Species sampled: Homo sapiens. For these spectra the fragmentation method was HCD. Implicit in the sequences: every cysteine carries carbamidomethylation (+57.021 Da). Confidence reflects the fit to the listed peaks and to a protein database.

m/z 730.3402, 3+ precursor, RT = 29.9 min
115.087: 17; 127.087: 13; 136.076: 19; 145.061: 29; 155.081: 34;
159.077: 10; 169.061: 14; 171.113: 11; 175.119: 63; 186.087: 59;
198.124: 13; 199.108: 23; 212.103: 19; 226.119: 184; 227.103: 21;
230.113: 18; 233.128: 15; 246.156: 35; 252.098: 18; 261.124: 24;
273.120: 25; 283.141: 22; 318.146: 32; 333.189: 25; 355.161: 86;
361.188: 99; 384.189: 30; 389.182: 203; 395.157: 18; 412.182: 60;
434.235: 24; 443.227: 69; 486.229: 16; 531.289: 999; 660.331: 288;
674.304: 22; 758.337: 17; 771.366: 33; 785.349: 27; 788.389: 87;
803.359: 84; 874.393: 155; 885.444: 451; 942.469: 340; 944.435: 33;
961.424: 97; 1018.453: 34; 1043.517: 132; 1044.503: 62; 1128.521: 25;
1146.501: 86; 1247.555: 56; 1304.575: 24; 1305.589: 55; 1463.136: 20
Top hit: YPGAPSTEASGQTGPQEPTSAR - 98%
Mods: none
Chemical formula: C91H141N27O36
Theoretical neutral mass: 2188.0033 Da
Explained intensity: 93%
Bond coverage: 18 of 21
Protein: Alpha-taxilin (TXLNA, P40222)
Protein positions: 524-545
Measured neutral mass: 2187.999 Da
Residues whose order the peaks leave open: Y1-P2, S6-E8
Identified fragments: PG-CO internal 127.087 | Imm-Y 136.076 | SG internal 145.061 | PG internal 155.081 | AS internal 159.077 | PT-CO internal 171.113 | y1 175.119 | GQ internal 186.087 | PQ-CO internal 198.124 | PT internal 199.108 | QT-H2O internal 212.103 | PQ internal 226.119 | EP internal 227.103 | QT internal 230.113 | a2 233.128 | y2 246.156 | b2 261.124 | SGQ internal 273.120 | GPQ internal 283.141 | b3 318.146 | y3 333.189 | PQE internal 355.161 | a4 361.188 | QTGP internal 384.189 | b4 389.182 | GPQE internal 412.182 | y4 434.235 | y8++ 443.227 | b5 486.229 | y5 531.289 | y6 660.331 | y7-NH3 771.366 | b8-H2O 785.349 | y7 788.389 | b8 803.359 | b9 874.393 | y8 885.444 | y9 942.469 | b10 961.424 | b11 1018.453 | y10 1043.517 | b12 1146.501 | b13 1247.555 | b14 1304.575